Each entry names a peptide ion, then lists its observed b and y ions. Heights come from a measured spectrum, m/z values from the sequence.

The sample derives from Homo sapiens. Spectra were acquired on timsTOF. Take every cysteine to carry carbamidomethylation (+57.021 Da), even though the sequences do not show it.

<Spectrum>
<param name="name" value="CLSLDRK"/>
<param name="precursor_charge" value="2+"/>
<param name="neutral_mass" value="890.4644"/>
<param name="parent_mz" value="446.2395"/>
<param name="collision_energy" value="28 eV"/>
<mass>303.214 361.154 531.325 618.357 731.441 745.366</mass>
<height>51 54 100 41 39 26</height>
<ann>"y2" "b3" "y4" "y5" "y6" "b6"</ann>
</Spectrum>

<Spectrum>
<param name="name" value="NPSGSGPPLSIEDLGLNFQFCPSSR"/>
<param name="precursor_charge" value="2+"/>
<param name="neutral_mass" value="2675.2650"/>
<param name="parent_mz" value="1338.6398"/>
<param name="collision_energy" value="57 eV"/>
<mass>443.188 446.236 606.266 807.400 881.393 1007.516 1255.589 1312.610 1540.721</mass>
<height>66 36 42 54 13 28 63 100 6</height>
<ann>"b5" "y4" "y5" "b9" "y7" "b11" "y10" "y11" "y13"</ann>
</Spectrum>

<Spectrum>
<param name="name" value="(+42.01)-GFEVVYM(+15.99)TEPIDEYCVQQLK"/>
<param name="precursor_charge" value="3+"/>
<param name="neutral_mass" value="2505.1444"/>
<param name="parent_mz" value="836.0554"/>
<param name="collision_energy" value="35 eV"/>
<mass>260.197 388.255 469.742 516.314 534.263 591.777 615.382 696.845 761.366 775.413 884.386 938.476 1182.546 1392.683</mass>
<height>9 64 69 67 100 56 40 77 60 87 64 23 27 11</height>
<ann>"y2" "y3" "y7²⁺" "y4" "y8²⁺" "y9²⁺" "y5" "y11²⁺" "y12²⁺" "y6" "b7" "y7" "y9" "y11"</ann>
</Spectrum>

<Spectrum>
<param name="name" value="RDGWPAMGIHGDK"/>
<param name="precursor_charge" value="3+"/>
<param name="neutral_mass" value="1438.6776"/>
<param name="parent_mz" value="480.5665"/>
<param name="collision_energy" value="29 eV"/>
<mass>258.122 272.135 319.161 329.157 342.167 456.220 463.232 515.236 569.304 612.289 626.326 683.326 757.366 814.366 828.403 871.388 925.456 984.472</mass>
<height>32 5 52 32 48 75 26 86 51 30 57 53 100 38 45 22 26 29</height>
<ann>"b4²⁺" "b2" "y3" "b3" "b6²⁺" "y4" "y9²⁺" "b4" "y5" "b5" "y6" "b6" "y7" "b7" "y8" "b8" "y9" "b9"</ann>
</Spectrum>

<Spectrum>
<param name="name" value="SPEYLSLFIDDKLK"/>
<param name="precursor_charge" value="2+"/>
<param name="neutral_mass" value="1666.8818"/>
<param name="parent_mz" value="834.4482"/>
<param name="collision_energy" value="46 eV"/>
<mass>314.135 388.292 477.198 503.319 590.282 618.346 677.314 731.430 878.498 937.467 991.582 1078.614 1191.698 1280.604</mass>
<height>43 77 52 36 64 66 52 57 100 16 30 66 33 6</height>
<ann>"b3" "y3" "b4" "y4" "b5" "y5" "b6" "y6" "y7" "b8" "y8" "y9" "y10" "b11"</ann>
</Spectrum>

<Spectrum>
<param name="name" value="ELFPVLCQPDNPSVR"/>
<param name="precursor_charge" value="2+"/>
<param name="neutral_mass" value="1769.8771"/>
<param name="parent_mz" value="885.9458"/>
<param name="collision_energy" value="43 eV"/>
<mass>243.134 458.272 572.315 784.395 859.438 912.453 987.497 1185.568 1381.689</mass>
<height>66 65 55 78 100 49 10 45 48</height>
<ann>"b2" "y4" "y5" "y7" "b7" "y8" "b8" "y10" "y12"</ann>
</Spectrum>

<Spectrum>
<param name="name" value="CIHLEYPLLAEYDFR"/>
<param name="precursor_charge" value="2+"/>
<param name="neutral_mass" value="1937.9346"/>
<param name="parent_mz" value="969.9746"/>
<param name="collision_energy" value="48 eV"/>
<mass>411.181 524.265 600.278 653.308 800.357 816.371</mass>
<height>35 45 43 100 54 38</height>
<ann>"b3" "b4" "y4" "b5" "y6" "b6"</ann>
</Spectrum>

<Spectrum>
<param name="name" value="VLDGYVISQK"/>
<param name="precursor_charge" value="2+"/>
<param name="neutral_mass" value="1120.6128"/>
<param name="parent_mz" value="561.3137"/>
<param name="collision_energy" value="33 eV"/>
<mass>213.160 328.187 362.203 475.287 548.271 574.356 737.419 794.441 847.456 909.468 1022.552</mass>
<height>64 69 74 78 10 65 69 38 19 100 45</height>
<ann>"b2" "b3" "y3" "y4" "b5" "y5" "y6" "y7" "b8" "y8" "y9"</ann>
</Spectrum>

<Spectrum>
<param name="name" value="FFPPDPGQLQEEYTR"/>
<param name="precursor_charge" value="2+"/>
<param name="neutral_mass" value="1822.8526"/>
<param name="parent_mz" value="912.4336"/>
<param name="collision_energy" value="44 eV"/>
<mass>295.144 439.230 489.250 568.273 825.374 886.409 938.458 1123.538 1127.552 1220.591 1432.670 1529.723</mass>
<height>100 65 93 62 58 56 67 21 85 55 10 29</height>
<ann>"b2" "y3" "b4" "y4" "y6" "b8" "y7" "y9" "b10" "y10" "y12" "y13"</ann>
</Spectrum>

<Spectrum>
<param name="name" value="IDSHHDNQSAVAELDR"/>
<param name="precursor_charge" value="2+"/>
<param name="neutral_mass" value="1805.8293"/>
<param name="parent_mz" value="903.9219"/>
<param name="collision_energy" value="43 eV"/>
<mass>453.209 532.273 860.447 988.506 1102.549 1105.466 1217.576</mass>
<height>100 77 53 66 37 62 49</height>
<ann>"b4" "y4" "y8" "y9" "y10" "b10" "y11"</ann>
</Spectrum>

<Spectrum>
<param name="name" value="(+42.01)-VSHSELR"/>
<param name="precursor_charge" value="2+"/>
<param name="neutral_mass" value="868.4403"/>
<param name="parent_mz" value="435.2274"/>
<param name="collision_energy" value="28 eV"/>
<mass>288.203 366.177 417.246 453.209 504.278 582.252 641.337 695.336 728.369</mass>
<height>25 12 13 19 100 7 59 13 56</height>
<ann>"y2" "b3" "y3" "b4" "y4" "b5" "y5" "b6" "y6"</ann>
</Spectrum>

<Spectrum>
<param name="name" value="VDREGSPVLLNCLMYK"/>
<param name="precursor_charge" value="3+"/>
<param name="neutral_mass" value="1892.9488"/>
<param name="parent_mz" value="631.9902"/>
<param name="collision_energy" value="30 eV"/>
<mass>441.217 477.256 527.775 590.820 644.300 714.331 828.374 840.421 840.434 941.458 953.505</mass>
<height>86 77 72 68 66 48 11 100 76 32 38</height>
<ann>"y3" "b9²⁺" "y8²⁺" "b11²⁺" "b6" "y5" "y6" "b8" "y14²⁺" "y7" "b9"</ann>
</Spectrum>

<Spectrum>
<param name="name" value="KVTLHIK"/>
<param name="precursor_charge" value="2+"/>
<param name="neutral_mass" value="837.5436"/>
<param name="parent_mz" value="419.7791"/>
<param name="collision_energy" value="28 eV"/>
<mass>260.197 397.256 510.340 579.361 611.388 710.456</mass>
<height>81 100 65 65 53 87</height>
<ann>"y2" "y3" "y4" "b5" "y5" "y6"</ann>
</Spectrum>